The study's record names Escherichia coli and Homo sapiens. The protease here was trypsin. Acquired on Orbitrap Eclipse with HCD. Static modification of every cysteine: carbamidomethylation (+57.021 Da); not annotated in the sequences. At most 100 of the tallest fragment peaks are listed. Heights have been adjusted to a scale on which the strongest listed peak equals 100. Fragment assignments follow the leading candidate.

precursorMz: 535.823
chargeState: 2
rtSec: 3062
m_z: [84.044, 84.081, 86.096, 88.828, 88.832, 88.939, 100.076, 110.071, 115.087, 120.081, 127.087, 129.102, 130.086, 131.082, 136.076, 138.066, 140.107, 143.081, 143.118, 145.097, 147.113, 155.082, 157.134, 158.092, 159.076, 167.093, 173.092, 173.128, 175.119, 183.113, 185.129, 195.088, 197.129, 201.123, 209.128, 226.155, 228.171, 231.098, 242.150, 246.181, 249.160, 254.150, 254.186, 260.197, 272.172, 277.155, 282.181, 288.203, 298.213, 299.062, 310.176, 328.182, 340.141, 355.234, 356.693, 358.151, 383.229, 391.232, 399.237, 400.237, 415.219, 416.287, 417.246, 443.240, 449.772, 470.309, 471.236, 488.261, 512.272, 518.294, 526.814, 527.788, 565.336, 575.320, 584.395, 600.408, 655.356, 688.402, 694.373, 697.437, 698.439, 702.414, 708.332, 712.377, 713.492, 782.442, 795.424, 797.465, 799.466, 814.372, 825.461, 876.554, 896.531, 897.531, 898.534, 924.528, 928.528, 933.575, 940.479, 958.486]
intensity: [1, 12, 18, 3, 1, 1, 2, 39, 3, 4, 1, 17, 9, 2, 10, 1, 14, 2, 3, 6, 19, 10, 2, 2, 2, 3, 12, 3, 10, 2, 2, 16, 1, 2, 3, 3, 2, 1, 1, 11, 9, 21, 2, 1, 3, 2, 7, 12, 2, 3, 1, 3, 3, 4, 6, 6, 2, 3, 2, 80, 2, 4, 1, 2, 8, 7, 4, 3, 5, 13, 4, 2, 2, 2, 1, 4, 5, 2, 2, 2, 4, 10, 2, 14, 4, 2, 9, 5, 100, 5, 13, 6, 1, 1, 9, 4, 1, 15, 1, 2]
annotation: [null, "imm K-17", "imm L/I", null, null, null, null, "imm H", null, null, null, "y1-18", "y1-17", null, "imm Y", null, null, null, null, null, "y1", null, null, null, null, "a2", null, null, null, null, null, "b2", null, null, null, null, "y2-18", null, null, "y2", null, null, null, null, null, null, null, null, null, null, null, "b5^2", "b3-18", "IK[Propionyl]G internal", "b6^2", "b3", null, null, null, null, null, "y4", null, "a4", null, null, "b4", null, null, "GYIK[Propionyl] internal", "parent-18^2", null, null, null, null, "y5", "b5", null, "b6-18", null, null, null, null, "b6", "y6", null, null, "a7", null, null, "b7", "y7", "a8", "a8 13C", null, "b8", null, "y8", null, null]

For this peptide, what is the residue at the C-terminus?
Lysine (K).

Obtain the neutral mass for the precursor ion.
1069.631 Da. Working: subtract the proton mass 1.00728 from the m/z, then multiply by 2.

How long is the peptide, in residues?
The peptide has 9 residues.

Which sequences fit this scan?
HGYIK[Propionyl]GIVK, fairly confident, 90%

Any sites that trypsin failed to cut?
The peptide contains none.

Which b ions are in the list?
b2, b3, b4, b5, b6, b7 and b8.

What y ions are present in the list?
y1, y2, y4, y5, y6, y7 and y8.